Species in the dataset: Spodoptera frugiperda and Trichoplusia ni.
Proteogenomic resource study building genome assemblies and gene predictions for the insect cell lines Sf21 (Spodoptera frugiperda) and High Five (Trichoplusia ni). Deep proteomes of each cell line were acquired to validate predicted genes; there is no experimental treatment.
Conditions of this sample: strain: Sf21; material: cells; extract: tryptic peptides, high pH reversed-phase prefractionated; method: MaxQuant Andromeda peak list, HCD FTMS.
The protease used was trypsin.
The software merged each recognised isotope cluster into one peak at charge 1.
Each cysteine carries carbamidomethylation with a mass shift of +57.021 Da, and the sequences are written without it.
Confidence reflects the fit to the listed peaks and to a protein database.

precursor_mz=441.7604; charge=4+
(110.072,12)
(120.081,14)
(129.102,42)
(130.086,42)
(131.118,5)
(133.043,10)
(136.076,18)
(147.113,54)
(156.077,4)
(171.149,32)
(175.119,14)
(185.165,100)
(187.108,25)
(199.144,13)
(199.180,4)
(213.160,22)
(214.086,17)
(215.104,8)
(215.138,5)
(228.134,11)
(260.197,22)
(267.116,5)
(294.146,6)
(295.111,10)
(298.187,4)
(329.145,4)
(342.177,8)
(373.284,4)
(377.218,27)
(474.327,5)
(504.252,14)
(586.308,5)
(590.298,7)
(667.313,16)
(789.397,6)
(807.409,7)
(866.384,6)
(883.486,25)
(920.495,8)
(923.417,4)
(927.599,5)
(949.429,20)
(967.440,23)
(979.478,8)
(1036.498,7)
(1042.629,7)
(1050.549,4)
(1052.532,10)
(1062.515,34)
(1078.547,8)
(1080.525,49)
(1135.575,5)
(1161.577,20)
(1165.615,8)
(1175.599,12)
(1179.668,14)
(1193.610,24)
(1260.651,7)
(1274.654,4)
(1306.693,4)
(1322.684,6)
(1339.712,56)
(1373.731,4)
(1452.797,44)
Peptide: LVVLCHDRPTVTLLK (99%)
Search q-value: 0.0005 | Order taken from the database: L1-V2, C5-H6, R8-V11
Assigned peaks: 110.072 -> H immonium, 129.102 -> y1-H2O, 130.086 -> y1-NH3, 133.043 -> C(cam) immonium, 147.113 -> y1, 185.165 -> a2, 213.160 -> b2, 260.197 -> y2, 373.284 -> y3, 474.327 -> y4, 927.599 -> y8, 1042.629 -> y9, 1322.684 -> y11-NH3, 1339.712 -> y11, 1373.731 -> b12-H2O, 1452.797 -> y12